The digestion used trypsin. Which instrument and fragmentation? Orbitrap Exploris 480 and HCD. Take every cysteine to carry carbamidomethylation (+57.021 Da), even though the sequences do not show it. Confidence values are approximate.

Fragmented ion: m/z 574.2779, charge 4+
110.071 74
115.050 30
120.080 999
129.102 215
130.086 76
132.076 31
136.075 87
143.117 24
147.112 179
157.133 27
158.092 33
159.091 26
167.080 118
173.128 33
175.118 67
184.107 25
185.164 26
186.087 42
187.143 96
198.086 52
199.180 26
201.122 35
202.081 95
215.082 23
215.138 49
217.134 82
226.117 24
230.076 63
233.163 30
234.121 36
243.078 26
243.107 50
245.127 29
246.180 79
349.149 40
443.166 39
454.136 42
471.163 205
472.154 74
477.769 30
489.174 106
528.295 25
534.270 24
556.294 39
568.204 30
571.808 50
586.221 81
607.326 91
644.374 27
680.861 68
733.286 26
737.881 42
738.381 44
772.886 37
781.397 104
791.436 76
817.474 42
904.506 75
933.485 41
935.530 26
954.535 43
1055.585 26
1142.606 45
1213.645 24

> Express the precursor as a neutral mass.
Mass (neutral) 2293.082 Da, computed as (m/z − 1.00728) × 4.

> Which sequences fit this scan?
1) QMGGDPFSNFASTHDKNTLVK, firm, 99%

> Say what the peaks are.
120.080 (immonium F), 129.102 (y1-H2O), 471.163 (b5-H2O), 147.112 (y1), 489.174 (b5), 781.397 (y14++), 187.143 (internal TL-CO), 202.081 (internal SN), 607.326 (y11++), 217.134 (internal PF-CO), 586.221 (b6), 246.180 (y2), 130.086 (y1-NH3), 110.071 (immonium H), 680.861 (y12++), 230.076 (internal GGD), 571.808 (y10++), 215.138 (internal TL), 1142.606 (y10), 738.381 (y13++ isotope), 954.535 (y8), 817.474 (y7), 737.881 (y13++), 349.149 (internal FSN), 772.886 (y14-NH3++), 115.050 (internal GG), 477.769 (y8++), 245.127 (internal PF), 733.286 (b7), 243.078 (b2-NH3), 1055.585 (y9), 528.295 (y9++), 1213.645 (y11)

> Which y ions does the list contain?
y1, y2, y7, y8, y9, y10, y11, y12, y13 and y14.